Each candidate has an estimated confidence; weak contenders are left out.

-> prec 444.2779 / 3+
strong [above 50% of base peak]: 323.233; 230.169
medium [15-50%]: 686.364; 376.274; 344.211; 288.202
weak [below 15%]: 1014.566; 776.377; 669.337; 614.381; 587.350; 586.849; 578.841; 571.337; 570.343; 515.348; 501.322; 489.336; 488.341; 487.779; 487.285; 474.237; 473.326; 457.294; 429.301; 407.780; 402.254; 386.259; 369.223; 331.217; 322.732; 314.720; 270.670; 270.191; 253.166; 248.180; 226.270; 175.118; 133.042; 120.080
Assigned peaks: {"376.274": "y1", "323.233": "y3 2+", "344.211": "b1", "457.294": "b2", "571.337": "b3", "686.364": "b4", "515.348": "y2-NH3", "314.720": "y3-NH3 2+", "669.337": "b4-NH3", "429.301": "a2", "270.191": "internal-LR", "230.169": "intact tag"}
Peptide call: (tmt)-NLNDLRK(tmt)
Probability: 90%
Formula: C52[13C]8H105N15[15N]2O16
Calculated mass: 1329.8134 Da
Mass error: -1.2 ppm
Matched intensity: 58%
Observed mass: 1329.812 Da
Order not fixed by the main ion series: L5-R6

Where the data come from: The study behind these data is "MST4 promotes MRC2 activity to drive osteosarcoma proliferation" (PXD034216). Sample species: Homo sapiens. Experimental condition: strain: SaOS-2; material: osteosarcoma cells; tmt mix: MST4 overexpression and empty vector control, three replicates each. Protease used: trypsin. The instrument in this experiment was Orbitrap Fusion; ions were fragmented by HCD.